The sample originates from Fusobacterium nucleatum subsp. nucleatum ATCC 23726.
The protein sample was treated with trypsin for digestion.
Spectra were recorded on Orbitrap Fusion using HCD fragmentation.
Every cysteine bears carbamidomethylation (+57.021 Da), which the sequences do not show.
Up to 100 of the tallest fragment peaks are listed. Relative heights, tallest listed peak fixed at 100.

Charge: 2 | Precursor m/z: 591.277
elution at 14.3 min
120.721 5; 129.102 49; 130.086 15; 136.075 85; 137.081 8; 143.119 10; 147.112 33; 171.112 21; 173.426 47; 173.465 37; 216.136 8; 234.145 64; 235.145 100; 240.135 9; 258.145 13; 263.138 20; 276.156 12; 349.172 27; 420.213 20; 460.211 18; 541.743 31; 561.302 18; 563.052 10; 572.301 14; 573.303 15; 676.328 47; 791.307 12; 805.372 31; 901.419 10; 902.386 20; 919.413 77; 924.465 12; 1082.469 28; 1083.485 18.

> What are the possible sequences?
VYNEN[Deamidated]REEK, 0.99

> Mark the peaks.
129.102: y1-H2O+
130.086: y1-NH3+
136.075: imm(Y)
147.112: y1+
235.145: a2+
258.145: y2-H2O+
263.138: b2+
276.156: y2+
460.211: y7++
541.743: y8++
561.302: y4+
676.328: y5+
805.372: y6+
902.386: y7-NH3+
919.413: y7+
1082.469: y8+

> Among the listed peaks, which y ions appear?
y1, y2, y4, y5, y6, y7 and y8.

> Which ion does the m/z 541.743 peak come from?
For m/z 541.743, the assignment is y8++: the last 8 residues (YNENREEK), charge 2+.

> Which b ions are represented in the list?
b2.

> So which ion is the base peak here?
The ion a2+ accounts for m/z 235.145: the first 2 residues (VY), charge 1+, minus CO.